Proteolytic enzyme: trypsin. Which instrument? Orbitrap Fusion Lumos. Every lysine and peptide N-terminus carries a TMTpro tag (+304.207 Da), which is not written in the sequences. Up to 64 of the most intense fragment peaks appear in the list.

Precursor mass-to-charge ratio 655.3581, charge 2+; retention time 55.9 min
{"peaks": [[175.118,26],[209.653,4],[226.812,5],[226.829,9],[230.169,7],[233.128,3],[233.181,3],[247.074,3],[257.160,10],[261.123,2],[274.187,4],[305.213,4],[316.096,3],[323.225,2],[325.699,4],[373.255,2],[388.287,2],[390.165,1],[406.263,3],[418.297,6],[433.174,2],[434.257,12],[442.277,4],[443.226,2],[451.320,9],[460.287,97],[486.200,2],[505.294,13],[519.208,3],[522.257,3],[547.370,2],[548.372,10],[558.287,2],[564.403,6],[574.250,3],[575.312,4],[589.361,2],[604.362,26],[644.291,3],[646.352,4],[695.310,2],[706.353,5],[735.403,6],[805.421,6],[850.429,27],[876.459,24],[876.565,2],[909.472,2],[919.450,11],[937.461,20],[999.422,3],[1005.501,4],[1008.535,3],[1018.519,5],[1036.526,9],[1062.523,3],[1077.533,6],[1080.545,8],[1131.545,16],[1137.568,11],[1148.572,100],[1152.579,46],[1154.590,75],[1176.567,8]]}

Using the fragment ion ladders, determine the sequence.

Charge 2+ and m/z 655.3581 put the neutral mass of the precursor at 1308.702 Da.

y series, C-terminal residue first, counted from water plus a proton (19.018):
y1 175.118: +156.100 = R
y2 274.187: +99.069 = V
y3 373.255: +99.068 = V
y4 460.287: +87.032 = S
y5 575.312: +115.025 = D
y6 706.353: +131.041 = M
y7 805.421: +99.068 = V
y8 876.459: +71.038 = A
Between the last y ion and the whole peptide (MH+): 433.25 = E with the terminal +304.21

From a start of one proton (1.007), the b ions read from the N-terminal end:
b1 434.257: +433.250 = E with the terminal +304.21
b2 505.294: +71.037 = A
b3 604.362: +99.068 = V
b4 735.403: +131.041 = M
b5 850.429: +115.026 = D
b6 937.461: +87.032 = S
b7 1036.526: +99.065 = V
Difference between MH+ less water and the last b ion: 255.17 = a mass that would fit R + V

Match = EAVMDSVVR, mass (calc.) = 1308.703 Da.

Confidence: secure, 99%
Peak annotations:
175.118 → y1
274.187 → y2
373.255 → y3
460.287 → y4
575.312 → y5
706.353 → y6
805.421 → y7
876.459 → y8
434.257 → b1
505.294 → b2
604.362 → b3
735.403 → b4
850.429 → b5
937.461 → b6
1036.526 → b7
257.160 → y2-17
442.277 → y4-18
558.287 → y5-17
919.450 → b6-18
1018.519 → b7-18
406.263 → a1
909.472 → a6
1008.535 → a7
646.352 → precursor-18^2
247.074 → internal-MD
433.174 → internal-VMDS
305.213 → intact tag